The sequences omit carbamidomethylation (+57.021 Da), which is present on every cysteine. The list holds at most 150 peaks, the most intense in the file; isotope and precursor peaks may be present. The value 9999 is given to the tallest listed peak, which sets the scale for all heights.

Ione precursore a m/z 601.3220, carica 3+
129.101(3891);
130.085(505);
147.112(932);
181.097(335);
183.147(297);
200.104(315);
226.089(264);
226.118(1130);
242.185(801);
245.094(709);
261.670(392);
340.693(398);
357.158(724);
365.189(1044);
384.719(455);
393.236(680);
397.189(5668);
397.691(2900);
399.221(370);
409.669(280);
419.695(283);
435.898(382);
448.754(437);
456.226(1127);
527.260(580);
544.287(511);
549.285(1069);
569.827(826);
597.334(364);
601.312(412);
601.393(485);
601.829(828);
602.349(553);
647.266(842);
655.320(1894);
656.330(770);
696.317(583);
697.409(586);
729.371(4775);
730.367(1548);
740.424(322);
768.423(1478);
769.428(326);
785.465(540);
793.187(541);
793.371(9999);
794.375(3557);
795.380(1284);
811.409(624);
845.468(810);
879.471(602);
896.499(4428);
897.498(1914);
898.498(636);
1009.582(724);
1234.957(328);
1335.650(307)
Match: IKPQMVAQIPM[+15.9949]SSIDK (0.99)
Modified residues: oxidation on M11
Calculated mass: 1800.9478 Da
Mass error: -2.0 ppm
Matched intensity: 80%
Backbone bonds with an ion: 9 of 15
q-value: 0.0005
From protein: FACT complex subunit spt-16 (spt-16, Q9N5R9)
Location: 866-881
Neutral mass: 1800.944 Da
Stretches of unproven order: I1-K2, P3-Q4, M5-V6, S12-D15
Peak labels:
y1-18	129.101
y1-17	130.085
y1	147.112
internal PQ	226.118
b2	242.185
internal PM[+15.9949]	245.094
b6-17^2	340.693
internal PQM	357.158
y7-64^2	365.189
b7^2	384.719
y7^2	397.189
y7^2 isotope	397.691
b8^2	448.754
internal PQMV	456.226
internal PQMVA	527.260
y5	549.285
internal PM[+15.9949]SSID	647.266
internal PQMVAQ	655.320
internal PQMVAQ isotope	656.330
y6	696.317
b6	697.409
y7-64	729.371
y7	793.371
y7 isotope	794.375
y7 2nd isotope	795.380
b8-17	879.471
b8	896.499
b8 isotope	897.498
b8 2nd isotope	898.498
b9	1009.582
y12	1335.650

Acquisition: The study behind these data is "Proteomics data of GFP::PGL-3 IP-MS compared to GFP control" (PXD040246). Sampled organism(s): Caenorhabditis elegans. Cleavage enzyme: trypsin. Fragmentation by HCD; spectra measured on Orbitrap Exploris 480.